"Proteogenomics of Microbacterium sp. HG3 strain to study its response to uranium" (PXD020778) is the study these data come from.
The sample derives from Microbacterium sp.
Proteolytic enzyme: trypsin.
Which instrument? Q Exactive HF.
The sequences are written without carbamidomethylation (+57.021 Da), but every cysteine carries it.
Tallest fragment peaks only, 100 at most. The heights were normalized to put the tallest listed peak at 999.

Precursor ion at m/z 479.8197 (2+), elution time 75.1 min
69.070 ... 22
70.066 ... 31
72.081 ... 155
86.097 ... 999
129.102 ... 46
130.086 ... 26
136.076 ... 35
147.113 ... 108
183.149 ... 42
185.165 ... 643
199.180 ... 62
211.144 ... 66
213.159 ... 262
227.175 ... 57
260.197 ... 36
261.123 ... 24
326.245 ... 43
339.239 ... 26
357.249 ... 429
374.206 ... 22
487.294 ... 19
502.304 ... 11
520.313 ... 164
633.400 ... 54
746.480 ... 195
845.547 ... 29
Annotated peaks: {"147.11": "y1 +K", "260.20": "y2 +L", "357.25": "y3 +P", "520.31": "y4 +Y", "633.40": "y5 +I", "746.48": "y6 +L", "845.55": "y7 +V", "213.16": "b2 +IV", "326.25": "b3 +L", "129.10": "y1-H2O", "130.09": "y1-NH3", "339.24": "y3-H2O", "502.30": "y4-H2O", "185.17": "a2", "183.15": "int. PL-CO", "199.18": "int. LI-CO", "211.14": "int. PL", "227.18": "int. LI", "261.12": "int. YP", "374.21": "int. IYP", "487.29": "int. LIYP", "70.07": "imm P", "72.08": "imm V", "86.10": "imm L/I", "136.08": "imm Y"}
Candidate peptides:
1. IVLIYPLK	very strong
PTMs: none
Calculated mass: 957.6263 Da
Error: -1.5 ppm
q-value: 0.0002
Stretches of unproven order: none